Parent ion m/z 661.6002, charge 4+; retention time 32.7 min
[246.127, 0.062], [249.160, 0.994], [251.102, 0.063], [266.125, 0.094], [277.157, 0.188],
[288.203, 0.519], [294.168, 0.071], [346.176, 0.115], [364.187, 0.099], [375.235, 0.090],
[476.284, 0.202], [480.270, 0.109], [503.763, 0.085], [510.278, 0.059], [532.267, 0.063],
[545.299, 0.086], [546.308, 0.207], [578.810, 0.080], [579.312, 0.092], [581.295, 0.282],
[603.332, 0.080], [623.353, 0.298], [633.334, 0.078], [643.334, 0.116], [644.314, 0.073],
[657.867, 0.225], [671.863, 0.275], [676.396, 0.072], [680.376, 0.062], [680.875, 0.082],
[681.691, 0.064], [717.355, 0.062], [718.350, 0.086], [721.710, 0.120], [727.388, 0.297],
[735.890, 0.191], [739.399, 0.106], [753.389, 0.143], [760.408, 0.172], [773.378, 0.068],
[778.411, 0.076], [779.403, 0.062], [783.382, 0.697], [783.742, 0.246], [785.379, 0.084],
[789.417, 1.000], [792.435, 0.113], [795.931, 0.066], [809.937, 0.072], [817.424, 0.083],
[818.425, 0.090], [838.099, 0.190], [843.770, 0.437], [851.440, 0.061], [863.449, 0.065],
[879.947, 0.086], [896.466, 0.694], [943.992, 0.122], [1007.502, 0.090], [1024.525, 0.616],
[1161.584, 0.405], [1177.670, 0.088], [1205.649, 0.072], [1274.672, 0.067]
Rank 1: LYSVHRPVKQC(+57.02)IHQLC(+57.02)FTSLR selected as M+1
P(correct): 90%
Modifications: carbamidomethylation on C11 and carbamidomethylation on C16
Matched intensity: 67%
Bond coverage: 15 of 20
Source protein: Microfibrillar-associated protein 5 (MFAP5, Q13361)
Taxon: Homo sapiens
Ions assigned:
[246.127, 0.062] <n/a>, [249.160, 0.994] <a2>, [251.102, 0.063] <int. YS>, [266.125, 0.094] <int. HQ>, [277.157, 0.188] <b2>,
[288.203, 0.519] <y2>, [294.168, 0.071] <int. HR>, [346.176, 0.115] <b3-18>, [364.187, 0.099] <b3>, [375.235, 0.090] <y3>,
[476.284, 0.202] <y4>, [480.270, 0.109] <int. SVHR>, [503.763, 0.085] <y8-18^2>, [510.278, 0.059] <n/a>, [532.267, 0.063] <n/a>,
[545.299, 0.086] <n/a>, [546.308, 0.207] <n/a>, [578.810, 0.080] <n/a>, [579.312, 0.092] <n/a>, [581.295, 0.282] <y9^2>,
[603.332, 0.080] <n/a>, [623.353, 0.298] <y5>, [633.334, 0.078] <n/a>, [643.334, 0.116] <n/a>, [644.314, 0.073] <n/a>,
[657.867, 0.225] <n/a>, [671.863, 0.275] <n/a>, [676.396, 0.072] <n/a>, [680.376, 0.062] <n/a>, [680.875, 0.082] <n/a>,
[681.691, 0.064] <y16^3>, [717.355, 0.062] <n/a>, [718.350, 0.086] <n/a>, [721.710, 0.120] <n/a>, [727.388, 0.297] <y17^3>,
[735.890, 0.191] <n/a>, [739.399, 0.106] <n/a>, [753.389, 0.143] <n/a>, [760.408, 0.172] <y18^3>, [773.378, 0.068] <n/a>,
[778.411, 0.076] <n/a>, [779.403, 0.062] <n/a>, [783.382, 0.697] <y6>, [783.742, 0.246] <n/a>, [785.379, 0.084] <n/a>,
[789.417, 1.000] <y19^3>, [792.435, 0.113] <n/a>, [795.931, 0.066] <n/a>, [809.937, 0.072] <b13^2>, [817.424, 0.083] <n/a>,
[818.425, 0.090] <n/a>, [838.099, 0.190] <n/a>, [843.770, 0.437] <y20^3>, [851.440, 0.061] <n/a>, [863.449, 0.065] <n/a>,
[879.947, 0.086] <n/a>, [896.466, 0.694] <y7>, [943.992, 0.122] <y15^2>, [1007.502, 0.090] <y8-17>, [1024.525, 0.616] <y8>,
[1161.584, 0.405] <y9>, [1177.670, 0.088] <n/a>, [1205.649, 0.072] <n/a>, [1274.672, 0.067] <y10>

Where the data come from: Sample species: Homo sapiens. The digest was prepared with trypsin. Fragment ions were generated by HCD.